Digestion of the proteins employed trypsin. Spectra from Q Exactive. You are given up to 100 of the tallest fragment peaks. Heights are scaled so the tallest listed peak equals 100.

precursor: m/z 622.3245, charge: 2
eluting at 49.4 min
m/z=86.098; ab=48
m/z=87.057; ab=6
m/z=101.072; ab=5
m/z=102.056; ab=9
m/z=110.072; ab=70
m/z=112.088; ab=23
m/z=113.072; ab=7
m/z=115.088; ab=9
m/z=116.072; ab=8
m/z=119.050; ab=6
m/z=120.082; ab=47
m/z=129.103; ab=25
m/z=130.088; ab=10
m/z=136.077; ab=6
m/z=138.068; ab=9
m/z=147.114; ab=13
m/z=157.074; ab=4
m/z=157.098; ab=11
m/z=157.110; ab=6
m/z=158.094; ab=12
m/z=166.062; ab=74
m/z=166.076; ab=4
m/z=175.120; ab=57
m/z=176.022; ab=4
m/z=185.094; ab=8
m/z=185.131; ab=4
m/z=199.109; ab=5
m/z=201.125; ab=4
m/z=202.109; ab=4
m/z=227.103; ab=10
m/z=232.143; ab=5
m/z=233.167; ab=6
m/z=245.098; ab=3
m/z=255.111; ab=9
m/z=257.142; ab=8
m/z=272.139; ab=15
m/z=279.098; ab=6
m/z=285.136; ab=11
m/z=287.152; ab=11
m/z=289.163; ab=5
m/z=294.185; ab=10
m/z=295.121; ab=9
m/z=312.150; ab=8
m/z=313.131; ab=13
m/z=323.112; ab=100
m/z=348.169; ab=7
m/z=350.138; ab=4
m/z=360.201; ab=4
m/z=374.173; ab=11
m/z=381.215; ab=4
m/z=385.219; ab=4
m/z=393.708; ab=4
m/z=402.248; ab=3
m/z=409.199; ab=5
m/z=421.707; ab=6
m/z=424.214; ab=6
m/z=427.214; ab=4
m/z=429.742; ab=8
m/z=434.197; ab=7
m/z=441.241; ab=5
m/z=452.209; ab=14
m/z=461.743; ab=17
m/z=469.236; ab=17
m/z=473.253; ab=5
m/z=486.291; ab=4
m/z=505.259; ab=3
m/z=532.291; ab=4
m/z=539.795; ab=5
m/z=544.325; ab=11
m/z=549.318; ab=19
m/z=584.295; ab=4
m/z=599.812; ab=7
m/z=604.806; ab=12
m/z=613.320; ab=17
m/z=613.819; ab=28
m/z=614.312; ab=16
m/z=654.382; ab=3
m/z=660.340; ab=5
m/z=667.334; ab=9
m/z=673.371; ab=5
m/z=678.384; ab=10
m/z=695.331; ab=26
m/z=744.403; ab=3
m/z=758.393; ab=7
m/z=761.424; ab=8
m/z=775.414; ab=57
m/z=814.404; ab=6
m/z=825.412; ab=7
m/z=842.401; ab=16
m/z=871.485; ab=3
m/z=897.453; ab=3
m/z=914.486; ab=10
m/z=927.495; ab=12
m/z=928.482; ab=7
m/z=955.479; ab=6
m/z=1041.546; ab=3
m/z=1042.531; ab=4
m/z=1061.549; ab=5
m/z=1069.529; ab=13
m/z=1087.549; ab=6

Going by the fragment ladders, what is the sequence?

Precursor neutral mass is 1242.634 Da (m/z 622.3245, charge state 2+).

y series from the C-terminal end, starting value H2O + H+ (19.018):
y1 175.120: +156.102 = R
y2 289.163: +114.043 = N
y3 402.248: +113.085 = L/I
y4 549.318: +147.070 = F
y6 775.414: +226.096 = possibly E + P (order not shown)
Beyond the last y ion, up to the whole peptide (MH+): 468.23 = residues not identified by this step

b series read N-terminus first; origin at a proton (1.007):
b1 166.062: +165.055 = H with the terminal +27.99
b2 313.131: +147.069 = F
b3 469.236: +156.105 = R
b5 695.331: +226.095 = possibly E + P (order not shown)
b6 842.401: +147.070 = F
b7 955.479: +113.078 = L/I
b8 1069.529: +114.050 = N
The whole peptide (MH+ - H2O) lies 156.10 above the last b ion, matching R

Sequence with mass gaps: (fo)-HFR{226.095}FLNR. L is written for L/I.

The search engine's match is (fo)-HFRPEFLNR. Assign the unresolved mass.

The gap of 226.095 is PE, calculated 226.095.
Total: 1242.626 Da calculated, 1242.634 Da from the precursor.

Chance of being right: 90%
Peak assignments: 86.098 imm(L/I), 87.057 imm(N), 102.056 imm(E), 110.072 imm(H), 112.088 imm(R-NH3), 120.082 imm(F), 138.068 a1, 157.110 y1-H2O, 158.094 y1-NH3, 166.062 b1, 175.120 y1, 199.109 internal PE-CO, 227.103 internal PE, 272.139 y2-NH3, 285.136 a2, 289.163 y2, 295.121 b2-H2O, 313.131 b2, 348.169 b5^2, 374.173 internal PEF, 385.219 y3-NH3, 402.248 y3, 421.707 b6^2, 441.241 a3, 452.209 b3-NH3, 469.236 b3, 532.291 y4-NH3, 539.795 y8^2, 549.318 y4, 613.320 parent-H2O^2, 667.334 a5, 695.331 b5, 758.393 y6-NH3, 775.414 y6, 814.404 a6, 842.401 b6, 914.486 y7-NH3, 927.495 a7, 955.479 b7, 1069.529 b8